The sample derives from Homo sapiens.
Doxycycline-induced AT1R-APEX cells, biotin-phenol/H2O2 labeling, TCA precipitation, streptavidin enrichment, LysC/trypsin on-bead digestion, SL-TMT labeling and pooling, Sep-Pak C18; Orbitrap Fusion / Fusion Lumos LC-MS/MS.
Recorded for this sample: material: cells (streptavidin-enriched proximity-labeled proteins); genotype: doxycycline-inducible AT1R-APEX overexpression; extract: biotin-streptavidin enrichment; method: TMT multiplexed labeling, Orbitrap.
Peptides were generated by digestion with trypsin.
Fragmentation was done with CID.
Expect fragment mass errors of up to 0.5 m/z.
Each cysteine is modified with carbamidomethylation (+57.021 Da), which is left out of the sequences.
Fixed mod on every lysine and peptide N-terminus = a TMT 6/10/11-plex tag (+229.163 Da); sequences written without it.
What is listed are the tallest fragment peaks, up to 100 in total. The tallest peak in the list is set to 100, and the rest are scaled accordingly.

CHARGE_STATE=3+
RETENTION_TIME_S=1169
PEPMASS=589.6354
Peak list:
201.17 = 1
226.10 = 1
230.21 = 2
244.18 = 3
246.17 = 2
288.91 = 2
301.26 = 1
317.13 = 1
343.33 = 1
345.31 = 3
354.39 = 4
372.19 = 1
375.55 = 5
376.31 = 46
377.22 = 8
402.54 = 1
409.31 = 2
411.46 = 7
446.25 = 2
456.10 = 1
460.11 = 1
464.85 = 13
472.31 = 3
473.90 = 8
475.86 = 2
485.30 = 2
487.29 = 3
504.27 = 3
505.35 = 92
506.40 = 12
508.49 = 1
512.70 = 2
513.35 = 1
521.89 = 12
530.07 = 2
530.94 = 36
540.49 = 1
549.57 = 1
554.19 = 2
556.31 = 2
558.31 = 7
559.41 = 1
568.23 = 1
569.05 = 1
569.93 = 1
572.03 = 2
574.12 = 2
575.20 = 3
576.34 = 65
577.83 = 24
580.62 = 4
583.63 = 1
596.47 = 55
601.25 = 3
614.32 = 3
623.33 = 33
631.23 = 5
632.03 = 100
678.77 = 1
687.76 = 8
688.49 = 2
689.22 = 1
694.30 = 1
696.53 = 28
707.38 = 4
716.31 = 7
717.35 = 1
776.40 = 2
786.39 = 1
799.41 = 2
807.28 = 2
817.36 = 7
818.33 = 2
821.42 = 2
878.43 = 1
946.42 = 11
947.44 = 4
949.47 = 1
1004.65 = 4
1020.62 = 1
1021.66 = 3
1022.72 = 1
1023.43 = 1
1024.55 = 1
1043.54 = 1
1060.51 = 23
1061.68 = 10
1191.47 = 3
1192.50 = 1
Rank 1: IEEDTENMAEK
Reliability: near certain, 99%
Modified residues: only the fixed ones
Chemical formula: C68[13C]8H125N15[15N]2O28S
Calculated mass: 1765.8810 Da
Explained intensity: 78%
Bonds covered: 9 of 10
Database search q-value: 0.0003
Source protein: Vacuolar protein sorting-associated protein 37B (VPS37B, Q9H9H4)
Protein positions: 117-127
Stretches of unproven order: I1-E2
Assigned peaks: 632.03 [b9²⁺] | 505.35 [y2] | 576.34 [y3] | 596.47 [b8²⁺] | 376.31 [y1] | 530.94 [b7²⁺] | 696.53 [b10²⁺] | 1060.51 [b7] | 464.85 [b6-H2O²⁺] | 521.89 [b7-H2O²⁺] | 506.40 [y2 iso1] | 946.42 [b6] | 1061.68 [b7 iso1] | 687.76 [b10-H2O²⁺ or b10-NH3²⁺] | 473.90 [b6²⁺] | 377.22 [y1 iso1] | 817.36 [b5] | 411.46 [y5²⁺] | 558.31 [y3-H2O] | 716.31 [b4] | 707.38 [y4] | 947.44 [b6 iso1] | 487.29 [y2-H2O] | 601.25 [b3] | 472.31 [b2] | 1191.47 [b8] | 818.33 [b5 iso1] | 475.86 [y6²⁺] | 799.41 [b5-H2O] | 559.41 [y3-H2O iso1] | 717.35 [b4 iso1] | 1192.50 [b8 iso1]